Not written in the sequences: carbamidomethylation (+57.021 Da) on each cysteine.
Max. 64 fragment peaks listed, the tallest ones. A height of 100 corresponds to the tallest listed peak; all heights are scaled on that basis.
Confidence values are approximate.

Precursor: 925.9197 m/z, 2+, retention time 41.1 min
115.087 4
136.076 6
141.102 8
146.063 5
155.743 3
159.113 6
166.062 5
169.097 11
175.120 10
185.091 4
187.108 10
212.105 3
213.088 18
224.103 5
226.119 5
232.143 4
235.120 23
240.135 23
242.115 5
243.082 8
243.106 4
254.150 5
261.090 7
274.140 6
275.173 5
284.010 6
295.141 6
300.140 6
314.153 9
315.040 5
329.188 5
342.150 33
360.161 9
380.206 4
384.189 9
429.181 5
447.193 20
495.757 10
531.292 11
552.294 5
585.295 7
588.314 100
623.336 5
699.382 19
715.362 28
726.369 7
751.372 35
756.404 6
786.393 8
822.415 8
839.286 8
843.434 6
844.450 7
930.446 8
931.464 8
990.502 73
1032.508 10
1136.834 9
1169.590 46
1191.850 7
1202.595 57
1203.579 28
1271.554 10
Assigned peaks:
136.076 imm Y
141.102 PA-CO internal
146.063 a1+
159.113 SV-CO internal
169.097 PA internal
175.120 y1+
187.108 SV internal
213.088 DP internal
232.143 y2+
240.135 PAA internal
243.082 b2-H2O+
261.090 b2+
274.140 SVS internal
342.150 b3-H2O+
360.161 b3+
429.181 b4-H2O+
447.193 b4+
495.757 y10++
588.314 y6+
751.372 y7+
822.415 y8+
990.502 y10+
1202.595 y12+
Suggested sequence: [Acetyl]-MSVSSDPDPAAYPSTAGR
Conf.: 99%
Formula: C77H119N21O30S | Calculated mass: 1849.8152 Da | Intensity explained: 56% | Protein: C-Jun-amino-terminal kinase-interacting protein 1 (MAPK8IP1, Q9UQF2) | Position in protein: 307-324 | Protein's organism: Homo sapiens | Precursor neutral mass: 1849.825 Da

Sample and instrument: Biological source: Homo sapiens. The digestion used trypsin. For these spectra the fragmentation method was HCD.